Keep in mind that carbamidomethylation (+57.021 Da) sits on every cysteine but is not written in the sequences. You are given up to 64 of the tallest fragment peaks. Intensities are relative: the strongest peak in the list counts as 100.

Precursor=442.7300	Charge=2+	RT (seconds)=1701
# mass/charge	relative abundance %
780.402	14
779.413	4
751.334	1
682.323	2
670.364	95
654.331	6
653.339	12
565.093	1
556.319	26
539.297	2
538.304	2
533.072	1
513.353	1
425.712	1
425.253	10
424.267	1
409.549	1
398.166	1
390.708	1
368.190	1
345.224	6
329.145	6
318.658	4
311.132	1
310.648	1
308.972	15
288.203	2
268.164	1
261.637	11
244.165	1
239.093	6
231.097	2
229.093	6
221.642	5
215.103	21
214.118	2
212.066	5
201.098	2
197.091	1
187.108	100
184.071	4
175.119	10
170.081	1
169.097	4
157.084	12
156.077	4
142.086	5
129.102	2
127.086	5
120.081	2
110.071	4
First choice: DVNNPGLR
Confidence in the match: 90%
PTMs: none | Molecular formula: C36H61N13O13 | Calculated monoisotopic mass: 883.4512 Da | Mass error: -6.5 ppm | Bond coverage: 6 of 7 | Species: Homo sapiens | Order taken from the database: D1-V2
Matched peaks: 175.12 = y1 | 288.20 = y2 | 345.22 = y3 | 221.64 = y4^2 | 556.32 = y5 | 670.36 = y6 | 215.10 = b2 | 329.15 = b3 | 424.27 = y4-18 | 425.25 = y4-17 | 539.30 = y5-17 | 653.34 = y6-17 | 197.09 = b2-18 | 311.13 = b3-18 | 187.11 = a2 | 201.10 = int NN-28 | 214.12 = int VN | 229.09 = int NN | 268.16 = int PGL

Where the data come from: The material is from Homo sapiens. Precursors were fragmented using HCD.